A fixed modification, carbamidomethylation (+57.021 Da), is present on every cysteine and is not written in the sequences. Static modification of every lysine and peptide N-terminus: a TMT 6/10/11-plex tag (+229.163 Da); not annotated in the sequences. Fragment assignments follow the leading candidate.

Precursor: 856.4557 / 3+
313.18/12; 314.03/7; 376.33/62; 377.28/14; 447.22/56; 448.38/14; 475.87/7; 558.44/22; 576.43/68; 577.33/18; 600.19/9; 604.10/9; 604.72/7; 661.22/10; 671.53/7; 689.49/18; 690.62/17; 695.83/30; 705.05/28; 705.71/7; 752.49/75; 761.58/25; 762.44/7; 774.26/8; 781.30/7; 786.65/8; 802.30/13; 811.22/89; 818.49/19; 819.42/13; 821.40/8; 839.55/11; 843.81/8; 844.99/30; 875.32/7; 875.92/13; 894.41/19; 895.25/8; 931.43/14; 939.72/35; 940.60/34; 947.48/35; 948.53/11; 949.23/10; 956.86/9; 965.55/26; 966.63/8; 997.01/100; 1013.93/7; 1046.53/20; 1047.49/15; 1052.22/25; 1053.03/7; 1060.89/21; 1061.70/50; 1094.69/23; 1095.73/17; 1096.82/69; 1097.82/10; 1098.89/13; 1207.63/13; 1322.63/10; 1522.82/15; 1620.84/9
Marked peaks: 811.22 = b13^2, 752.49 = b12-H2O^2, 1096.82 = b18^2, 576.43 = y3, 376.33 = y1, 447.22 = y2, 939.72 = b15^2, 947.48 = y6, 695.83 = b11-H2O^2, 705.05 = b11^2, 965.55 = b7, 1052.22 = b17-H2O^2, 761.58 = b12^2, 1094.69 = b8, 558.44 = y3-H2O, 1060.89 = b17^2, 1046.53 = y7, 894.41 = b6 or y14^2, 818.49 = y5, 577.33 = y3 M+1, 689.49 = y4, 1095.73 = b8 M+1, 1047.49 = y7 M+1, 448.38 = y2 M+1, 377.28 = y1 M+1, 1207.63 = b9, 802.30 = y12^2 or b13-H2O^2, 875.92 = b14^2, 948.53 = y6 M+1, 661.22 = b10^2, 1620.84 = b13, 966.63 = b7 M+1, 604.72 = b9^2, 671.53 = y4-H2O, 781.30 = b5
Rank 1: SDSFDLAELNSLVEEIEAK (near certain)
Modifications: only the fixed ones; Theoretical neutral mass: 2566.3420 Da; Precursor mass error: +1.3 ppm; Bond coverage: 13 of 18; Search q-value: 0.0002; Precursor neutral mass: 2566.345 Da; Order taken from the database: S1-D5, L6-A7

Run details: Source organism: Paratrimastix pyriformis. The sample: material: cells; tmt channels: differential centrifugation subcellular fractions (LOPIT). The enzyme used for digestion was trypsin. MS instrument: Orbitrap Fusion | fragmentation: CID. Low-resolution MS/MS; allow 0.5 m/z on fragment masses.